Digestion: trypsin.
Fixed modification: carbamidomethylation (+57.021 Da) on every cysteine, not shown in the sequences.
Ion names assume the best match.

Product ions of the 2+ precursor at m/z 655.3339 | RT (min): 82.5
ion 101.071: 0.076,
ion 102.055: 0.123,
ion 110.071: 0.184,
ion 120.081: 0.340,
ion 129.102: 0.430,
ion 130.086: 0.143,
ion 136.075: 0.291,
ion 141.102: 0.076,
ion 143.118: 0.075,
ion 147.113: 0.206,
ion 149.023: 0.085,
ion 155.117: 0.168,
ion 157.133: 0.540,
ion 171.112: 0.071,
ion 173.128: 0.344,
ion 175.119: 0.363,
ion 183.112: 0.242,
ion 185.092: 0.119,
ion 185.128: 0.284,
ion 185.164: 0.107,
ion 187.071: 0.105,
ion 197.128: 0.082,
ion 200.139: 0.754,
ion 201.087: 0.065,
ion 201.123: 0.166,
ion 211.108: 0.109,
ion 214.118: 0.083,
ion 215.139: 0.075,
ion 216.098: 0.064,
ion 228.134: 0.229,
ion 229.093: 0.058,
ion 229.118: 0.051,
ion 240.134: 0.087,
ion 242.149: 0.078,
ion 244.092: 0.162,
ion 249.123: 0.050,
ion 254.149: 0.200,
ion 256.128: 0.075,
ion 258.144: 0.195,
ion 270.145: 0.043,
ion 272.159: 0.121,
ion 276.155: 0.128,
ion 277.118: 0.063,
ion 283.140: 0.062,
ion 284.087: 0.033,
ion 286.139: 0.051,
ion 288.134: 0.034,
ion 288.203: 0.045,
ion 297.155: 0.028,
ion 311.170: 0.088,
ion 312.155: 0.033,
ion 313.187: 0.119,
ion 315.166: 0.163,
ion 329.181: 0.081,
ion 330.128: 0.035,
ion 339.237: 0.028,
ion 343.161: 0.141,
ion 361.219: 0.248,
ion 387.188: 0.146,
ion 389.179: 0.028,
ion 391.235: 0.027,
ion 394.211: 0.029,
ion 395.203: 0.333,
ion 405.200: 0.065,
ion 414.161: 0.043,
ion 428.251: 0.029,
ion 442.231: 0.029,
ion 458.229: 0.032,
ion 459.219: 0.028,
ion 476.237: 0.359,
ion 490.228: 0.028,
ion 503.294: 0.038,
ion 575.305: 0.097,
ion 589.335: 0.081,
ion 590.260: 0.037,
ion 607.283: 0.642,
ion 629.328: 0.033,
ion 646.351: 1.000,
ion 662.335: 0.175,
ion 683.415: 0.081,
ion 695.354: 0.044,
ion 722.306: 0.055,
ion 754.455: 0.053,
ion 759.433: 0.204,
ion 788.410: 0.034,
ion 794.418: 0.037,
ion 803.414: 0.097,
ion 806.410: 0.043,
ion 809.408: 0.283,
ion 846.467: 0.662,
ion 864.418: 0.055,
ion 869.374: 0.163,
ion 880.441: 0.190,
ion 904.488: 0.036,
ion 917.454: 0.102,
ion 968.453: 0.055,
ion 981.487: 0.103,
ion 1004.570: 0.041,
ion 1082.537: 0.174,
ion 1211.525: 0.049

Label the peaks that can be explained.
- 200.139: a2
- 129.102: y1-H2O
- 476.237: y4
- 120.081: imm. F
- 809.408: y7
- 228.134: b2
- 147.113: y1
- 258.144: y2-H2O
- 880.441: y8
- 662.335: y6
- 1082.537: y10
- 387.188: y3-H2O
- 130.086: y1-NH3
- 276.155: y2
- 102.055: imm. E
- 211.108: b2-NH3
- 981.487: y9
- 575.305: y5
- 311.170: b3-H2O
- 329.181: b3
- 405.200: y3
- 330.128: int AEE
- 312.155: b3-NH3
- 458.229: y4-H2O

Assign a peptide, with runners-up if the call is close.
NLTTAFSVAEEK
Estimated confidence: almost certain, 99%
Lower-ranked matches: none
Probably co-isolated: VGGEVFDPDGYR (2+), giving y1 175.119, b3 214.118, b4 343.161, y3 395.203, b5 442.231, y5 607.283, y6 722.306, y7 869.374, y8 968.453, y11 1211.525